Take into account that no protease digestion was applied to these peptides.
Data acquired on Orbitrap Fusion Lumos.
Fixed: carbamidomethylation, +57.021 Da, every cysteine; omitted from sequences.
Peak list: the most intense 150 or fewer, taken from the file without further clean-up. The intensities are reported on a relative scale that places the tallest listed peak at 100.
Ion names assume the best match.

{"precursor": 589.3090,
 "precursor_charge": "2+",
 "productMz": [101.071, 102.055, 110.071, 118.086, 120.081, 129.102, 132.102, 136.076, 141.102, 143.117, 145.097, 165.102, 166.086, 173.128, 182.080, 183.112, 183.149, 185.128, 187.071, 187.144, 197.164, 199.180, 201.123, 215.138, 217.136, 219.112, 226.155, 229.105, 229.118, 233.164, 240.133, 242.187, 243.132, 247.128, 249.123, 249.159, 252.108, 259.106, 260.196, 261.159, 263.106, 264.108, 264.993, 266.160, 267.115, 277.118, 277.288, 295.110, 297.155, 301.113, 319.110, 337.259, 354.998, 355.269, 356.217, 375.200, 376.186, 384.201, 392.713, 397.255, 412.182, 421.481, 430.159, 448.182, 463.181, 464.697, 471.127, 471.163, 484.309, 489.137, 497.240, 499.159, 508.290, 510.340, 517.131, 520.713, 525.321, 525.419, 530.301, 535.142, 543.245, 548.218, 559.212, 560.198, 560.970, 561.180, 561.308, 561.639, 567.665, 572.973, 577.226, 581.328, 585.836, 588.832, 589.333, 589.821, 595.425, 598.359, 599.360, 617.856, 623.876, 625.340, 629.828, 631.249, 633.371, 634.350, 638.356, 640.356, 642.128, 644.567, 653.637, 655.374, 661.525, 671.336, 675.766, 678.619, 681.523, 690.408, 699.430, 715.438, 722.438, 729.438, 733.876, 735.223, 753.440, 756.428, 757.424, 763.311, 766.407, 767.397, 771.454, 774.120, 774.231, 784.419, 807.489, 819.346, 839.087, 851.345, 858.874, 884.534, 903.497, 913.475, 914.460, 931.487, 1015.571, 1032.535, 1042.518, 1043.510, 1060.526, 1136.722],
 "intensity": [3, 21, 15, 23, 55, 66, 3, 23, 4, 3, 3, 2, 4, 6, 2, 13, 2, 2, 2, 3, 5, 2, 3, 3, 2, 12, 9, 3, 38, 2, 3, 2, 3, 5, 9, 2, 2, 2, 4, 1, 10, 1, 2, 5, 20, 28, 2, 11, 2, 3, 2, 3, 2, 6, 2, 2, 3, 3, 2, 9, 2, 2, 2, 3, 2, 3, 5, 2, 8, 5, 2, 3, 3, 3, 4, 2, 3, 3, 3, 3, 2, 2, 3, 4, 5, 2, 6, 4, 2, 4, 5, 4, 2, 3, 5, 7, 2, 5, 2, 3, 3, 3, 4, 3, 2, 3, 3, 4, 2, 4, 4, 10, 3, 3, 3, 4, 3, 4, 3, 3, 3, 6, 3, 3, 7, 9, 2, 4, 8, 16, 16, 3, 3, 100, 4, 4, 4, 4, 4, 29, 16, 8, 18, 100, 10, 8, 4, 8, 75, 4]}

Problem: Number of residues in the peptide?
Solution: Residue count: 10.

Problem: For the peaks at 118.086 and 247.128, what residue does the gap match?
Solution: gap=129.042; residue=glutamate (E); residue mass=129.043

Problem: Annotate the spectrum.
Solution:
  931.487 b_8
  784.419 b_7
  1060.526 b_9
  120.081 F immonium
  229.118 y_2-H2O
  277.118 internal-EF
  118.086 y_1
  102.055 E immonium
  914.460 b_8-NH3
  767.397 b_7-NH3
  655.374 b_6
  249.123 internal-EF-CO
  756.428 a_7
  766.407 b_7-H2O
  1043.510 b_9-NH3
  1032.535 a_9
  484.309 b_4
  913.475 b_8-H2O
  355.269 b_3
  598.359 b_5
  247.128 y_2
  1042.518 b_9-H2O
  581.328 b_5-NH3
  384.201 b_7-NH3++
  376.186 y_3-H2O
  301.113 internal-ENG
  215.138 internal-LE-CO
  638.356 b_6-NH3
  243.132 internal-LE
  448.182 internal-NGEF
  337.259 b_3-H2O
  187.071 internal-GE
  242.187 b_2
  463.181 internal-GEFE
  599.360 b_5 isotope
  356.217 internal-LLE
  259.106 internal-EF-H2O
  392.713 b_7++

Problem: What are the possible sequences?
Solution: KLLENGEFEV, probability 99%

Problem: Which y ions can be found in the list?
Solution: y1 and y2.

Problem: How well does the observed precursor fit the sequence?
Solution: The mass error is +0.7 ppm, as the calculated m/z is 589.3086.

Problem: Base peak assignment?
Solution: For m/z 931.487, the assignment is b_8: the first 8 residues (KLLENGEF), charge 1+.

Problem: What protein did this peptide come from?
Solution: ATPase family AAA domain-containing protein 2B (ATAD2B, Q9ULI0, Homo sapiens), residues 1177 to 1186.